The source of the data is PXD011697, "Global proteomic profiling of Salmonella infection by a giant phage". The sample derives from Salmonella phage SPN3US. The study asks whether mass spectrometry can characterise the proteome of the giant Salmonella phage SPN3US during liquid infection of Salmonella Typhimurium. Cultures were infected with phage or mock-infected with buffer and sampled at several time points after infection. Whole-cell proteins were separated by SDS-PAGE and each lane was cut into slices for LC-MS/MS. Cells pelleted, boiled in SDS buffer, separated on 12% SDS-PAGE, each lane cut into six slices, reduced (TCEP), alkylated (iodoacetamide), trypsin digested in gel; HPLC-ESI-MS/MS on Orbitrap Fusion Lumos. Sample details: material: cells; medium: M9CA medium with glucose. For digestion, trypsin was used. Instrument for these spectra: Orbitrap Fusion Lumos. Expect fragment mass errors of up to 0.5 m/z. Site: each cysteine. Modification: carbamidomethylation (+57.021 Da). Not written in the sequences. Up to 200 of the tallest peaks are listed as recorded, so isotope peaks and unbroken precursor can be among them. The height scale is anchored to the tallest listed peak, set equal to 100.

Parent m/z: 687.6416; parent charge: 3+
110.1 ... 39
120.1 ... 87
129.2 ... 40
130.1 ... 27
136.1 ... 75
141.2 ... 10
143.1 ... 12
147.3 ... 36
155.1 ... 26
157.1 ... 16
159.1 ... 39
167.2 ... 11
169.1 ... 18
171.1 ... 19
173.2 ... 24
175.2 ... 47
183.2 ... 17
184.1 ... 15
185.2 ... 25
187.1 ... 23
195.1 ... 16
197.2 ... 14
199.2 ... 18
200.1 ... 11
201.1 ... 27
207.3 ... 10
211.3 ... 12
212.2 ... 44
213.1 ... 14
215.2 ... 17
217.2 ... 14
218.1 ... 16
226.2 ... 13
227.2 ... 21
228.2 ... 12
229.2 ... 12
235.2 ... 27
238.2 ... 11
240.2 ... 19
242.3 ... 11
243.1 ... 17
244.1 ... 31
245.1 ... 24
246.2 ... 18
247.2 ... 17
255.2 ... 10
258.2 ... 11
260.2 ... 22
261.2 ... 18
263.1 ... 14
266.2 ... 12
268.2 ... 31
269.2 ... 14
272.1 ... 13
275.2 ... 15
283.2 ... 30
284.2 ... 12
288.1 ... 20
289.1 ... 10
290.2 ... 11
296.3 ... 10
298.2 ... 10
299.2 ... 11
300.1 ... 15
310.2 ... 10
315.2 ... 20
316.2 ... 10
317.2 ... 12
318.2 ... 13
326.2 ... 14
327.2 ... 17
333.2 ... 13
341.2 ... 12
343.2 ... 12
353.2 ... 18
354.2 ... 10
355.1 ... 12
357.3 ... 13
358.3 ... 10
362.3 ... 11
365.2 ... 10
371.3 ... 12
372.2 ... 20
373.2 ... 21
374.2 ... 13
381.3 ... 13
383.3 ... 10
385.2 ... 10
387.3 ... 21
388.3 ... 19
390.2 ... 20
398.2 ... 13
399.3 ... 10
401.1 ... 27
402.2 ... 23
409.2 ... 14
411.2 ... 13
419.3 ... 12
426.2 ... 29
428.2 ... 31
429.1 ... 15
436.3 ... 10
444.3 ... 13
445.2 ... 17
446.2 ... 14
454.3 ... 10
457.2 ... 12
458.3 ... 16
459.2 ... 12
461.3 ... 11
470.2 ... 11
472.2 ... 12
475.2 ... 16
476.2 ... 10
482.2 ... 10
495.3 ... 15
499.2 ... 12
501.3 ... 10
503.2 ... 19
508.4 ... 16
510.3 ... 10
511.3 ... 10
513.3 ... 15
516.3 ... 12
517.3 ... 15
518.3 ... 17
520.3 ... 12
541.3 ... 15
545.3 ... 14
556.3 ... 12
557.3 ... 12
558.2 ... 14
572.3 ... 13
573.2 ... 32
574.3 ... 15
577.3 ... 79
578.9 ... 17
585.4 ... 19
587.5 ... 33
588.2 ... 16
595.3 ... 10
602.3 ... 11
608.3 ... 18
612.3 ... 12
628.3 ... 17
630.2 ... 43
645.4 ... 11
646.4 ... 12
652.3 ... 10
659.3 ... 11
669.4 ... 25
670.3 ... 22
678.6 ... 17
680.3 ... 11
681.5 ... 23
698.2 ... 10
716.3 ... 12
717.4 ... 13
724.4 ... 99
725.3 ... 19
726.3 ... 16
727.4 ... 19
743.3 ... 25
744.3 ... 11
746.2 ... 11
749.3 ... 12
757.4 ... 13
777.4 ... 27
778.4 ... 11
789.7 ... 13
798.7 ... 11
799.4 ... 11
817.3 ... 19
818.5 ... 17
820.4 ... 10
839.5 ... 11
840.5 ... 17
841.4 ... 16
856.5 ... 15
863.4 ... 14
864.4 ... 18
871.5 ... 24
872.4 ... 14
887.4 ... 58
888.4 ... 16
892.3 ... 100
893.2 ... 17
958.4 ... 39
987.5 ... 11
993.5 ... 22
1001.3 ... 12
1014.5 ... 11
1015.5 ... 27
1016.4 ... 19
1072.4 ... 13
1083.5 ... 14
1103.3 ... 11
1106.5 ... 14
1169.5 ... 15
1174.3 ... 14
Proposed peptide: HGACFGFDPNAYFGTMIR
Assignment confidence: 99%
Calculated mass: 2059.9033 Da
Error: -0.2 ppm
Backbone bonds with an ion: 16 of 17
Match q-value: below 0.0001
Observed mass: 2059.903 Da
Labelled peaks: 110.1 imm H, 120.1 imm F, 136.1 imm Y, 175.2 y1+, 195.1 b2+, 266.2 b3+, 288.1 y2+, 419.3 y3+, 426.2 b4+, 495.3 b9++, 520.3 y4+, 573.2 b5+, 574.3 b5+ 13C, 577.3 y5+, 585.4 y10++, 587.5 b11++, 630.2 b6+, 669.4 b12++, 716.3 y12++, 724.4 y6+, 725.3 y6+ 13C, 777.4 b7+, 778.4 b7+ 13C, 887.4 y7+, 888.4 y7+ 13C, 892.3 b8+, 893.2 b8+ 13C, 958.4 y8+, 1072.4 y9+, 1169.5 y10+